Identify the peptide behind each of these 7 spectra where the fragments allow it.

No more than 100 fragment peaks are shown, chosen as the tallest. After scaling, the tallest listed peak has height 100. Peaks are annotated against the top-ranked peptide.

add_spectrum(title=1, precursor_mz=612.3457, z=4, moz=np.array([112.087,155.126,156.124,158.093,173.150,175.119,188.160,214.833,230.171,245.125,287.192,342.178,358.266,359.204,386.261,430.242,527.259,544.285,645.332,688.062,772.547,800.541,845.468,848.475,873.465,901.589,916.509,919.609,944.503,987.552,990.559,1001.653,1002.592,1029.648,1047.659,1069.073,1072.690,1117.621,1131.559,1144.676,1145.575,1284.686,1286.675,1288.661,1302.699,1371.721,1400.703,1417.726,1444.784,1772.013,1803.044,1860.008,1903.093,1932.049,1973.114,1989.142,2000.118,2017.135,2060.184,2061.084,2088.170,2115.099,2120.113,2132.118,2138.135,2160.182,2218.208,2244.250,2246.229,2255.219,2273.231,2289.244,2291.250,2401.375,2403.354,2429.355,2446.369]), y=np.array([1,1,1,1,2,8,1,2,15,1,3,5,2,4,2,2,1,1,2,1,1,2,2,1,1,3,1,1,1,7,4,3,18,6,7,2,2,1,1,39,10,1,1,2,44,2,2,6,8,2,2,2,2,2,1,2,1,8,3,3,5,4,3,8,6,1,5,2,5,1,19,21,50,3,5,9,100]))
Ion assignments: 175.119 is y1, 359.204 is y3, 430.242 is y4, 544.285 is y5, 645.332 is y6, 1002.592 is y7, 1117.621 is y8, 1302.699 is y10, 1417.726 is y11, 2160.182 is y16, 287.192 is b1, 386.261 is b2, 800.541 is b4, 901.589 is b5, 1029.648 is b6, 1144.676 is b7, 1444.784 is b10, 1903.093 is b12, 2017.135 is b13, 2088.170 is b14, 158.093 is y1-NH3, 245.125 is y2-NH3, 342.178 is y3-NH3, 527.259 is y5-NH3, 1284.686 is y10-H2O, 1400.703 is y11-NH3, 2000.118 is b13-NH3, 2255.219 is b16-NH3, 358.266 is a2, 772.547 is a4, 1001.653 is a6, 1989.142 is a13, 2060.184 is a14, 2446.369 is parent, 112.087 is R-NH3 immonium, 230.171 is cleaved tag
Potential peptides:
  [+229.1629]-GVGK[+229.1629]TQN[+0.9840]GQDK[+229.1629]TNAPSR (prob. 99%)
Mods: a TMT 6/10/11-plex tag on the N-terminus, a TMT 6/10/11-plex tag on K4, deamidation on N7 and a TMT 6/10/11-plex tag on K11
Calculated monoisotopic mass: 2445.3544 Da
Protein: Activity-dependent neuroprotector homeobox protein (ADNP, Q9H2P0)

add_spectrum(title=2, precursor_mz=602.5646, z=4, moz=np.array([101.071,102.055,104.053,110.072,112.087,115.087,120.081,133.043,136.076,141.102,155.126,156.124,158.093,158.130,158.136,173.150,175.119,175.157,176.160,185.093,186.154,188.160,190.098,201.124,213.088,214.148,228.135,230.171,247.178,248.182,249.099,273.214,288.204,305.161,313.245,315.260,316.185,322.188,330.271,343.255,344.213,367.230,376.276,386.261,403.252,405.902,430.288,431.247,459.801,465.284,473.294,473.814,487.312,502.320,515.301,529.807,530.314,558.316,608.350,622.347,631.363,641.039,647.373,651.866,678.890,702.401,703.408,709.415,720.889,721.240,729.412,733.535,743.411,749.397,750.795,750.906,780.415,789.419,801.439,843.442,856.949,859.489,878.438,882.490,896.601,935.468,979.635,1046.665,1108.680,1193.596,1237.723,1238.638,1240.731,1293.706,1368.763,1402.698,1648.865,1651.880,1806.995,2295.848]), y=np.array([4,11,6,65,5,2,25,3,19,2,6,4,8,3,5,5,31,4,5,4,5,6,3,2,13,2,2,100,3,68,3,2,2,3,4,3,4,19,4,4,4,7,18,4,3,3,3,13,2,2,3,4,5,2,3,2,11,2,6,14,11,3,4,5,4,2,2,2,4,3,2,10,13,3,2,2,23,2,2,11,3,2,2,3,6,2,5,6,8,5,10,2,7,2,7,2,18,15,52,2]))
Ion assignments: 376.276 is y1, 733.535 is y2, 896.601 is y3, 344.213 is b1, 431.247 is b2, 530.314 is b3, 631.363 is b4, 843.442 is b6, 979.635 is y4-CH4SO, 1108.680 is y5-CH4SO, 1237.723 is y6-CH4SO, 1368.763 is y7-CH4SO, 403.252 is a2, 502.320 is a3, 102.055 is E immonium, 104.053 is M immonium, 136.076 is Y immonium, 230.171 is cleaved tag
Potential peptides:
  [+229.1629]-NSVTPDMMEEM[+15.9949]YK[+229.1629]K[+229.1629] with an M+1 precursor (prob. 40%)
  [+229.1629]-NSVTPDMM[+15.9949]EEMYK[+229.1629]K[+229.1629] with an M+1 precursor (prob. 30%)
  [+229.1629]-NSVTPDM[+15.9949]MEEMYK[+229.1629]K[+229.1629] with an M+1 precursor (prob. 20%)
Protein: Large ribosomal subunit protein uL18 (RPL5, P46777)

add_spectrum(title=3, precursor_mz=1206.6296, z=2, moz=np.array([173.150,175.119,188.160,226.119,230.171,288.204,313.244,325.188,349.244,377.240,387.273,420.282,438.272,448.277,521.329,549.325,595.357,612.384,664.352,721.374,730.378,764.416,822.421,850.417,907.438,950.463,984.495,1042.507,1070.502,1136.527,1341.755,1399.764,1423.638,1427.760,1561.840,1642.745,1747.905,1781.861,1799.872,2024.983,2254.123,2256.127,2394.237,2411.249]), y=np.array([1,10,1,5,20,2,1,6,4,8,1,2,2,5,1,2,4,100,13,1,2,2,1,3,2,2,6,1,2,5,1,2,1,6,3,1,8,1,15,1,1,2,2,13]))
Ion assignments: 175.119 is y1, 288.204 is y2, 387.273 is y3, 612.384 is y5, 984.495 is y8, 1341.755 is y9, 1561.840 is y11, 1747.905 is y13, 377.240 is b1, 448.277 is b2, 549.325 is b3, 664.352 is b4, 721.374 is b5, 850.417 is b6, 907.438 is b7, 1070.502 is b8, 1427.760 is b9, 1799.872 is b12, 2024.983 is b14, 595.357 is y5-NH3, 1781.861 is b12-H2O, 349.244 is a1, 420.282 is a2, 521.329 is a3, 822.421 is a6, 1042.507 is a8, 1399.764 is a9, 2411.249 is parent, 226.119 is int(PQ), 325.188 is int(PQV), 438.272 is int(PQVI), 730.378 is int(K[+229.1629]PC[+57.0215]D), 230.171 is cleaved tag
Potential peptides:
  [+229.1629]-FATDGEGYK[+229.1629]PC[+57.0215]DPQVIR with an M+1 precursor (prob. 99%)
Mods: a TMT 6/10/11-plex tag on the N-terminus, a TMT 6/10/11-plex tag on K9 and carbamidomethylation on C11
Calculated monoisotopic mass: 2410.2357 Da
Protein: Spectrin beta chain, non-erythrocytic 1 (SPTBN1, Q01082)

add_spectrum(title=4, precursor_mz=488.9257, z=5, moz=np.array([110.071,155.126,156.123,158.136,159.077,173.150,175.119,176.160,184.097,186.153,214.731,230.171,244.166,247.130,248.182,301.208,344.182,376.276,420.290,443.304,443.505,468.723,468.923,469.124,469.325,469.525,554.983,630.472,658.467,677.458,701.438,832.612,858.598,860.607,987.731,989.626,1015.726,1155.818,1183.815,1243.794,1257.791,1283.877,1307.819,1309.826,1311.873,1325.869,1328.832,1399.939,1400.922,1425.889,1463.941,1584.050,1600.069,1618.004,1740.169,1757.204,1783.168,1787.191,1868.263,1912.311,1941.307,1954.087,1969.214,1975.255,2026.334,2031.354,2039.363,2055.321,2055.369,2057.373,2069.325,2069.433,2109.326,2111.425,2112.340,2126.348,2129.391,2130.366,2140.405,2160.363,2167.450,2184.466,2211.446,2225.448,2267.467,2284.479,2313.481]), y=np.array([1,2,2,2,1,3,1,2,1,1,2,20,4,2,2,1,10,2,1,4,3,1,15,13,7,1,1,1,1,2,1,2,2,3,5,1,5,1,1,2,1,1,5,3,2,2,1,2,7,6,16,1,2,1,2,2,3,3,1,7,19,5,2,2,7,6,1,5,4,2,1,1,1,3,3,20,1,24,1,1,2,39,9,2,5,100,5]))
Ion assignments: 376.276 is y1, 701.438 is y3, 1257.791 is y7, 1328.832 is y8, 1425.889 is y9, 2140.405 is y11, 301.208 is b1, 658.467 is b2, 1015.726 is b3, 1183.815 is b5, 1311.873 is b7, 1740.169 is b9, 630.472 is a2, 987.731 is a3, 1155.818 is a5, 1283.877 is a7, 230.171 is cleaved tag
Potential peptides:
  [+229.1629]-AK[+229.1629]K[+229.1629]PAGAAK[+229.1629]K[+100.0160]PK[+229.1629] (prob. 40%)
  something unlisted (prob. 60%)

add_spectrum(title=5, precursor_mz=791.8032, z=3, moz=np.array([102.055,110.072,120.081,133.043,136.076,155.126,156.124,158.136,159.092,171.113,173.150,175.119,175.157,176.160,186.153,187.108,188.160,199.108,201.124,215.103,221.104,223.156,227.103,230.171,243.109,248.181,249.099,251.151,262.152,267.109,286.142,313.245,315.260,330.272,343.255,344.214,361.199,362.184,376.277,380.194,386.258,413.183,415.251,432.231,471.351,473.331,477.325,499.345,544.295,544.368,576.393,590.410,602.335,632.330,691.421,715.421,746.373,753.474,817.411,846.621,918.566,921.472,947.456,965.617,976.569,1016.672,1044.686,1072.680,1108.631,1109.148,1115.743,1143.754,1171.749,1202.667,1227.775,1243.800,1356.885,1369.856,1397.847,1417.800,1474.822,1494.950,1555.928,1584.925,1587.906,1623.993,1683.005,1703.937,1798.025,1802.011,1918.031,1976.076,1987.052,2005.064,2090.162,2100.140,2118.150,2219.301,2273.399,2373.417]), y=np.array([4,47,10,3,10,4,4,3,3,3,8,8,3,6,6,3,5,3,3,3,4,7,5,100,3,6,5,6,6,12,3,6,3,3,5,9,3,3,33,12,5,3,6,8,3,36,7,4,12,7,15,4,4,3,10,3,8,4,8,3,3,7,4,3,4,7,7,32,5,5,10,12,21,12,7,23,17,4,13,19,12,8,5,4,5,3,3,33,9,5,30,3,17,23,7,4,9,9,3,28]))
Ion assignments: 376.277 is y1, 576.393 is y3, 691.421 is y4, 976.569 is y6, 1202.667 is y8, 602.335 is b3, 715.421 is b4, 1072.680 is b5, 1171.749 is b6, 1397.847 is b8, 1683.005 is b10, 1798.025 is b11, 1044.686 is a5, 1143.754 is a6, 1369.856 is a8, 2373.417 is parent, 102.055 is E immonium, 159.092 is W immonium, 230.171 is cleaved tag
Potential peptides:
  [+229.1629]-SGK[+100.0160]LK[+229.1629]VPEWVDTVK[+229.1629] (prob. 85%)
  something unlisted (prob. 15%)
Mods: a TMT 6/10/11-plex tag on the N-terminus, succinylation on K3, a TMT 6/10/11-plex tag on K5 and a TMT 6/10/11-plex tag on K14
Calculated monoisotopic mass: 2372.3924 Da
Protein: Small ribosomal subunit protein eS19 (RPS19, P39019)

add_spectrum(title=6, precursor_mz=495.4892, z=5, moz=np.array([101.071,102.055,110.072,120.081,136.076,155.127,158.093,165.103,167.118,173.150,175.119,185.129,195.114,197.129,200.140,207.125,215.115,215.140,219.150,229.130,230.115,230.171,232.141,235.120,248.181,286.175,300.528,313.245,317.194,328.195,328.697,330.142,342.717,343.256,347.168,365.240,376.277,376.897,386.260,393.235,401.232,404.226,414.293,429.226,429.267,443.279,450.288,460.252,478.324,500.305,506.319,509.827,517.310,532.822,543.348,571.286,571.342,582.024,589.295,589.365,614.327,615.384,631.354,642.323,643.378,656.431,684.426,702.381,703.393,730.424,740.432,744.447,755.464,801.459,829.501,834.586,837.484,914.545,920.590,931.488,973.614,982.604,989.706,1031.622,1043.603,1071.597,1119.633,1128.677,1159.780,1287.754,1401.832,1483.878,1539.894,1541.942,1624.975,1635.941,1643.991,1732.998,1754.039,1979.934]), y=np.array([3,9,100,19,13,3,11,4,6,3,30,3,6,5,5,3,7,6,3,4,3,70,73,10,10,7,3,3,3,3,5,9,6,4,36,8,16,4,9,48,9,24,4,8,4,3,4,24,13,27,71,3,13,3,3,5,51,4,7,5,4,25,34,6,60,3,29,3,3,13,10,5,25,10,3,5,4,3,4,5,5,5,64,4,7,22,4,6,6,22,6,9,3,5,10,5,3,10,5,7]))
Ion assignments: 175.119 is y1, 232.141 is y2, 347.168 is y3, 460.252 is y4, 589.295 is y5, 702.381 is y6, 931.488 is y8, 1401.832 is y10, 1635.941 is y12, 1732.998 is y13, 393.235 is b1, 506.319 is b2, 643.378 is b3, 740.432 is b4, 837.484 is b5, 1071.597 is b7, 1541.942 is b9, 158.093 is y1-NH3, 215.115 is y2-NH3, 330.142 is y3-NH3, 571.286 is y5-H2O, 1624.975 is b10-H2O, 365.240 is a1, 478.324 is a2, 615.384 is a3, 1043.603 is a7, 167.118 is int(PP-CO), 195.114 is int(PP), 207.125 is int(HP-CO), 230.115 is int(TQ), 235.120 is int(HP), 429.226 is int(HPPP), 101.071 is Q immonium, 102.055 is E immonium, 110.072 is H immonium, 136.076 is Y immonium, 230.171 is cleaved tag
Potential peptides:
  [+229.1629]-YLHPPPHLK[+229.1629]TQLEIN[+0.9840]GR with an M+1 precursor (prob. 90%)
Mods: a TMT 6/10/11-plex tag on the N-terminus, a TMT 6/10/11-plex tag on K9 and deamidation on N15
Calculated monoisotopic mass: 2471.4055 Da

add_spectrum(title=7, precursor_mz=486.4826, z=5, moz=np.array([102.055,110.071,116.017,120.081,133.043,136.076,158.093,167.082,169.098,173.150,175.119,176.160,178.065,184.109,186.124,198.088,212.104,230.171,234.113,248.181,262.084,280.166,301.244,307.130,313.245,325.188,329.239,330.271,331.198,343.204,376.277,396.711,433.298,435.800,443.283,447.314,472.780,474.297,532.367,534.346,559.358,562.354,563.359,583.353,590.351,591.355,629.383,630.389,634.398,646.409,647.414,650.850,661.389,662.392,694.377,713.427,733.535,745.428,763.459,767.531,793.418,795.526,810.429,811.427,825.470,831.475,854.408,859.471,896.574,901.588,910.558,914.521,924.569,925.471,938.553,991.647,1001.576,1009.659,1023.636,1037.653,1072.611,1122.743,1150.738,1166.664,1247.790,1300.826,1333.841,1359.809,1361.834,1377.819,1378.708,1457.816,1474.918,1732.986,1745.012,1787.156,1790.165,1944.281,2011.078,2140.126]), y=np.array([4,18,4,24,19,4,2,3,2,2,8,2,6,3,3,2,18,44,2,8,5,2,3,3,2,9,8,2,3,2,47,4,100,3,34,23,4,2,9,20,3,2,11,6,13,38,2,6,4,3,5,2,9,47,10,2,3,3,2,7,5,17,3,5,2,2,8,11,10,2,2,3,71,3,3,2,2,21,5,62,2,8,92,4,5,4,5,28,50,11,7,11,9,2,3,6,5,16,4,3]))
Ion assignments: 376.277 is y1, 447.314 is y2, 534.346 is y3, 694.377 is y4, 854.408 is y5, 795.526 is b3, 924.569 is b4, 1037.653 is b5, 1150.738 is b6, 1247.790 is b7, 1361.834 is b8, 1474.918 is b9, 767.531 is a3, 896.574 is a4, 1009.659 is a5, 1122.743 is a6, 1333.841 is a8, 325.188 is int(LPN), 102.055 is E immonium, 110.071 is H immonium, 133.043 is C(cam) immonium, 230.171 is cleaved tag
Potential peptides:
  [+229.1629]-K[+229.1629]AHEILPNLVC[+57.0215]C[+57.0215]SAK[+229.1629] with an M+1 precursor (prob. 99%)
Mods: a TMT 6/10/11-plex tag on the N-terminus, a TMT 6/10/11-plex tag on K1, carbamidomethylation on C11, carbamidomethylation on C12 and a TMT 6/10/11-plex tag on K15
Calculated monoisotopic mass: 2426.3746 Da
Protein: T-complex protein 1 subunit theta (CCT8, P50990)

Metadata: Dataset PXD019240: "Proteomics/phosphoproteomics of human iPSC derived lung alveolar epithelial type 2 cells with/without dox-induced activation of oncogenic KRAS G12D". The biological source of the sample is Homo sapiens. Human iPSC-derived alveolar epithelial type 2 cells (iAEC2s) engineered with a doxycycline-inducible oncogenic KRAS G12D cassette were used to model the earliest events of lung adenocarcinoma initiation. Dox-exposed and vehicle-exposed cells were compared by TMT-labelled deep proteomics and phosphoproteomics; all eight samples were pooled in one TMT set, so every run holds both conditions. Protease used: trypsin. Data acquired on Q Exactive HF-X. Fragment m/z values are singly charged equivalents where a charge could be assigned, and as recorded otherwise.